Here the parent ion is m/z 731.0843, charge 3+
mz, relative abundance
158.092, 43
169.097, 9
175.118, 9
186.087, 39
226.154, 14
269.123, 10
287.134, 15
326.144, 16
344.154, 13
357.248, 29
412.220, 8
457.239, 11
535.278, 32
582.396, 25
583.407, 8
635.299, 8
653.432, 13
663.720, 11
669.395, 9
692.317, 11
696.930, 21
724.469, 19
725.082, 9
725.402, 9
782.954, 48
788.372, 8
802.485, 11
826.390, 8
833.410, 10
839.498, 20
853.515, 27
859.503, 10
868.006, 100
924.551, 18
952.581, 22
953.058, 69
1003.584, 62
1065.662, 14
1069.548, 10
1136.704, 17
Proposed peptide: NATGLGLGDAK(+57.02)ALVEAAPKPIK, moderate, 70%
Observed mass: 2190.231 Da
Annotated peaks: [(357.248, "y3 +PIK"), (582.396, "y5 +PK"), (653.432, "y6 +A"), (724.469, "y7 +A"), (853.515, "y8 +E"), (952.581, "y9 +V"), (1065.662, "y10 +L"), (1136.704, "y11 +A"), (696.930, "y13^2 +AK(+57.02)"), (782.954, "y15^2 +GD"), (839.498, "y16^2 +L"), (868.006, "y17^2 +G"), (924.551, "y18^2 +L"), (953.058, "y19^2 +G"), (1003.584, "y20^2 +T"), (669.395, "y20^3"), (186.087, "b2 +NA"), (287.134, "b3 +T"), (344.154, "b4 +G"), (457.239, "b5 +L"), (269.123, "b3-H2O"), (326.144, "b4-H2O"), (158.092, "a2"), (725.082, "p-H2O^3"), (725.402, "p-NH3^3"), (169.097, "internal AP"), (226.154, "internal PK")]

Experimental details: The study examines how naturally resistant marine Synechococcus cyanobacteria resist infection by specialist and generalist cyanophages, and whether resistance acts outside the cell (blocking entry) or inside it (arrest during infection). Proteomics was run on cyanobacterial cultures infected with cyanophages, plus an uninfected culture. Conditions of this sample: organism: Synechococcus; treatment: cyanophage infection. The sample was digested using trypsin. Precursors were fragmented using HCD; instrument: Q Exactive.